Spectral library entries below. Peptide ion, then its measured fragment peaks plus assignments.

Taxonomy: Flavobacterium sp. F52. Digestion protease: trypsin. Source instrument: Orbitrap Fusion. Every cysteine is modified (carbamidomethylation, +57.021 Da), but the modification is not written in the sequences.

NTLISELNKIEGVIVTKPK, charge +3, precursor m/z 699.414
244.17 14 y2
289.13 5
306.16 9
311.17 19 b3-H2O
329.18 33 b3
330.17 11
334.16 5
372.27 5
442.26 13 b4
443.25 5 int LISE
444.21 9 int SELN
459.29 12
470.30 6
473.31 12 y4
498.77 6 b9-NH3(2+)
528.31 5
542.32 5
546.32 34
549.83 5
555.26 7
572.37 32 y5
591.32 5
606.39 8 y11(2+)
611.31 5
620.31 8
641.36 8
659.40 47
662.07 6
663.41 9 y12(2+)
664.73 10
667.37 7
685.39 10
685.46 33 y6
686.46 13
687.75 6
688.33 6
693.41 20 prec-H2O(3+)
693.74 28 prec-NH3(3+)
694.07 16
694.37 5
719.39 6
719.96 10 y13(2+)
720.46 15 y13(2+) 13C
754.43 8 b14-NH3(2+)
758.47 48
784.47 24 y14(2+)
827.99 100 y15(2+)
841.55 23 y8
843.54 5
857.55 27
875.52 6 y16-H2O(2+)
876.52 10
882.00 15
882.50 22
884.53 91 y16(2+)
890.03 8
941.07 45 y17(2+)
941.58 76 y17(2+) 13C
955.53 15
970.59 32 y9
991.61 7 y18(2+)
996.59 5
997.09 12
1083.68 6 y10
Probability: 0.99

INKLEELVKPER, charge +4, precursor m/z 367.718
240.12 5
253.12 4
257.13 6
265.16 6 y4(2+)
266.11 5
266.13 3
272.14 7
282.17 6
286.22 3
289.21 4
293.67 7
300.15 4
328.15 8
341.19 3
356.23 5 b3
359.20 9
371.24 7 y6(2+)
380.16 4
381.22 5
384.19 12 y3-NH3
395.22 3
401.22 16 y3
405.22 3
410.28 5
428.22 3
437.18 7
446.59 4
469.33 4
470.28 5 b8(2+)
471.22 4
474.24 3
483.26 4
485.27 12
487.27 4
492.22 3
495.26 8
501.33 6
504.37 3
512.28 10 y4-NH3
522.31 3
526.27 5
527.27 9
529.32 11 y4
530.29 4
554.27 16
556.82 3 y9(2+)
568.34 3
572.27 100
579.32 3
580.33 3 b5-H2O
595.34 4
604.34 7
605.37 3
612.34 4
623.33 6
625.35 8
628.38 22 y5
628.43 7
629.37 9
641.34 7
665.35 5
671.35 7
805.44 4
870.51 7 y7
Probability: 0.99

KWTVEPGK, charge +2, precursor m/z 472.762
270.12 4
270.16 3
271.11 4
283.18 4 y3-H2O
287.19 7 a2
298.16 9 b2-NH3
301.19 97 y3
315.18 5 b2
364.21 3
367.19 3
369.19 9 int WTV-H2O
370.17 3
387.20 4 int WTV
394.21 2
399.20 4 b3-NH3
399.23 3
412.22 26 y4-H2O
416.23 6 b3
418.23 2
430.23 10 y4
448.28 3
449.17 2
452.26 3
455.25 4
456.73 3
463.76 4 prec-H2O(2+)
464.25 22 prec-NH3(2+)
465.24 4
487.30 5 a4
497.25 3
498.23 3
499.27 2
502.25 3
515.29 8 b4
516.25 10
526.23 2
527.26 5
529.30 16 y5
545.26 4
552.28 2
582.31 3
587.32 2
598.33 5
598.33 6
599.32 4
608.35 3
612.33 5 y6-H2O
616.34 10 a5
626.33 7 b5-H2O
627.31 13 b5-NH3
630.34 100 y6
631.27 3
634.36 2
644.34 25 b5
663.33 3
669.35 4
684.29 2
684.33 2
705.38 2
741.39 4 b6
780.40 3 b7-H2O
798.41 20 b7
800.41 3
816.42 82 y7
Probability: 0.99